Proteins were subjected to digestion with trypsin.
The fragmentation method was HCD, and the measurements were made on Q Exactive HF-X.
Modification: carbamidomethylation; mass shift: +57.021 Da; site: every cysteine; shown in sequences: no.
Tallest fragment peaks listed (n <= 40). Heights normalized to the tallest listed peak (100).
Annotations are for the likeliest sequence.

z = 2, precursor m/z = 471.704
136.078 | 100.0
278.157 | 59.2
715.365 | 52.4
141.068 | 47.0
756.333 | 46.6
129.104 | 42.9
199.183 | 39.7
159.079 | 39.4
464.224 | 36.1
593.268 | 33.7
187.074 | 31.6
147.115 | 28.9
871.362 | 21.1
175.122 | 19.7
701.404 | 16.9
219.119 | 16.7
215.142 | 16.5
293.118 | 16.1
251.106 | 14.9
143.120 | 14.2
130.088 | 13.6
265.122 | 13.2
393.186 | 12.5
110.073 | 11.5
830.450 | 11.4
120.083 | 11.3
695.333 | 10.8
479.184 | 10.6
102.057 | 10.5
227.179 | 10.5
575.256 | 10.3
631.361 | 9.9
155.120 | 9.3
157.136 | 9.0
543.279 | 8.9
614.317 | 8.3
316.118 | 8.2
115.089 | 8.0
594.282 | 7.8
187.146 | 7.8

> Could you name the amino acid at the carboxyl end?
Lysine, written K.

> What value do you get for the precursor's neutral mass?
Computed: 941.393 Da. Method: (m/z − 1.00728) × 2.

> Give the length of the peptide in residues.
8 residues long.

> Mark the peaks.
| m/z | ion |
|---|---|
| 102.057 | E immonium |
| 129.104 | y1-H2O |
| 130.088 | y1-NH3 |
| 136.078 | Y immonium |
| 147.115 | y1 |
| 159.079 | a2 |
| 187.074 | b2 |
| 265.122 | internal YE-CO |
| 278.157 | y2 |
| 293.118 | internal YE |
| 316.118 | internal EAD |
| 393.186 | y3 |
| 464.224 | y4 |
| 479.184 | b4 |
| 575.256 | y5-H2O |
| 593.268 | y5 |
| 756.333 | y6 |
| 871.362 | y7 |

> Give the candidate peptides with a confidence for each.
1. ADYEADMK, probability 0.99

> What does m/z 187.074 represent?
The peak at m/z 187.074 is assigned to b2, which represents the first 2 residues (AD), charge 1+.

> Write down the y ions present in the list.
y1, y2, y3, y4, y5, y6 and y7.

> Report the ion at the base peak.
The annotation at m/z 136.078 is Y immonium, which stands for the immonium ion of tyrosine.

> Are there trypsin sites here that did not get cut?
None.